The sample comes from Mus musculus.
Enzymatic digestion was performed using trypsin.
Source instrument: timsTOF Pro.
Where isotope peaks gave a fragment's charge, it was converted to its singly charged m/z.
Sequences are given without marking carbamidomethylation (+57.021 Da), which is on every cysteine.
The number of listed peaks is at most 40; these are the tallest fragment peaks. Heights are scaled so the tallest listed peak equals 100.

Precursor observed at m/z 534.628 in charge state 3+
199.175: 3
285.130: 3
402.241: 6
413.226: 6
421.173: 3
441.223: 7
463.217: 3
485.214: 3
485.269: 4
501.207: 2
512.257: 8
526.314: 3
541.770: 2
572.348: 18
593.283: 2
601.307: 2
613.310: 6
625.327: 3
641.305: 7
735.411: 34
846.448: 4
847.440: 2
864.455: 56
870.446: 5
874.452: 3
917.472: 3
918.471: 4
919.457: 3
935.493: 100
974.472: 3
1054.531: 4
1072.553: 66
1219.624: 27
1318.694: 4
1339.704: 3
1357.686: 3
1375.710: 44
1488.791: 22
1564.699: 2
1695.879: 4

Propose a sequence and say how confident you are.
LIGVFHAEYGLLNR (confident, 99%)

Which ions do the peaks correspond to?
y(3) = 402.24, int(AEYG) = 421.17, int(GVFH) = 441.22, int(EYGL) = 463.22, int(FHAE) = 485.21, int(HAEY) = 501.21, y(5) = 572.35, y(10)-H2O 2+ = 601.31, y(6) = 735.41, y(7)-H2O = 846.45, y(7) = 864.46, y(8)-H2O = 917.47, y(8)-NH3 = 918.47, y(8) = 935.49, y(9)-H2O = 1054.53, y(9) = 1072.55, y(10) = 1219.62, y(11) = 1318.69, y(12)-H2O = 1357.69, y(12) = 1375.71, y(13) = 1488.79

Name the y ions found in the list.
y3, y5, y6, y7, y8, y9, y10, y11, y12 and y13.

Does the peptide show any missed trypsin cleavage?
There are none.